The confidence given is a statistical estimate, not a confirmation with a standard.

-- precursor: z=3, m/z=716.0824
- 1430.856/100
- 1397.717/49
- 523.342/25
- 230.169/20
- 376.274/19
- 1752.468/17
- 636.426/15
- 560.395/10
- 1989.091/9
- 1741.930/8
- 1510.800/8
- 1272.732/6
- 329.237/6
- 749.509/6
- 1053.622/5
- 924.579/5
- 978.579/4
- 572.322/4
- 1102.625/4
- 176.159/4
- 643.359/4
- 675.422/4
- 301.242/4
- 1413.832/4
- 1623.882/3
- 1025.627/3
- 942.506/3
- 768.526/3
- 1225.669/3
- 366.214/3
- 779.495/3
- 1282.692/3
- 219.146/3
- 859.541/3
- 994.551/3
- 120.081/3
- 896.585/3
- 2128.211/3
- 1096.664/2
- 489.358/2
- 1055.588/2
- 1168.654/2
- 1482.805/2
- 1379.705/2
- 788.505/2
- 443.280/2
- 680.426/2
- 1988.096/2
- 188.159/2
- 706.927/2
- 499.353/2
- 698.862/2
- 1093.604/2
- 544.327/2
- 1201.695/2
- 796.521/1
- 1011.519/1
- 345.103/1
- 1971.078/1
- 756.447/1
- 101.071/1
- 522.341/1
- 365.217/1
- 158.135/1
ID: [TMT6plex]-IRPTVQEDGGDIIFK[TMT6plex] [99%]
Modified residues: a TMT 6/10/11-plex tag on the N-terminus and a TMT 6/10/11-plex tag on K15 | Chemical formula: C91[13C]8H162N22[15N]2O28 | Error: +2.5 ppm | Explained intensity: 46% | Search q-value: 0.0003 | Species: Nematostella vectensis | Order not fixed by the main ion series: I1-R2, P3-V5
Fragment assignments:
* 101.071 = immonium Q
* 120.081 = immonium F
* 230.169 = whole tag
* 345.103 = internal-DGGD
* 376.274 = y1
* 499.353 = b2
* 523.342 = y2
* 636.426 = y3
* 680.426 = b4-NH3
* 749.509 = y4
* 768.526 = a5
* 779.495 = b5-NH3
* 796.521 = b5
* 896.585 = a6
* 924.579 = b6
* 978.579 = y7
* 1025.627 = a7
* 1053.622 = b7
* 1093.604 = y8
* 1168.654 = b8
* 1225.669 = b9
* 1282.692 = b10
* 1379.705 = b11-H2O
* 1397.717 = b11
* 1482.805 = a12
* 1510.800 = b12
* 1623.882 = b13

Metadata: Material from Nematostella vectensis was analysed. Conditions of this sample: material: decellularized mesoglea (extracellular matrix). Digestion was done with trypsin. Instrument used: Q Exactive.